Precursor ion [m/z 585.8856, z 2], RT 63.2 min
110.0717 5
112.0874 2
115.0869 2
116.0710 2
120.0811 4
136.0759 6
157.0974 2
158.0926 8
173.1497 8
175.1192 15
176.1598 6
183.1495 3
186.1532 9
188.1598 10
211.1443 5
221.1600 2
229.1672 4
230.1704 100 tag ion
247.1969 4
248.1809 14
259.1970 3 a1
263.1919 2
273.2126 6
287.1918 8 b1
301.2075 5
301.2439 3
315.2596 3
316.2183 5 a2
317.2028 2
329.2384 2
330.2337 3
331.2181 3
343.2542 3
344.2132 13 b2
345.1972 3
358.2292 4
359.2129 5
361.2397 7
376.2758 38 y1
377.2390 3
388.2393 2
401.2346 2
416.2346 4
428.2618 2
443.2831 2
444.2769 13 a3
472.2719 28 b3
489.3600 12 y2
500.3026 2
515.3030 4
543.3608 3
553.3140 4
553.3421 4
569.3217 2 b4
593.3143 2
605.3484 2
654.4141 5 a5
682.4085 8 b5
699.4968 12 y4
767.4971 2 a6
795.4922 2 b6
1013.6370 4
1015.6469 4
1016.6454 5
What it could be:
* (tmt)-GGQPLIK(tmt): 98%
Mods: a TMT 6/10/11-plex tag on the N-terminus and a TMT 6/10/11-plex tag on K7; Cleavages seen: 6 of 6; Precursor neutral mass: 1169.757 Da

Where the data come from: The biological source of the sample is Emiliania huxleyi. enzyme=trypsin. The fragmentation method was HCD, and the measurements were made on Q Exactive HF.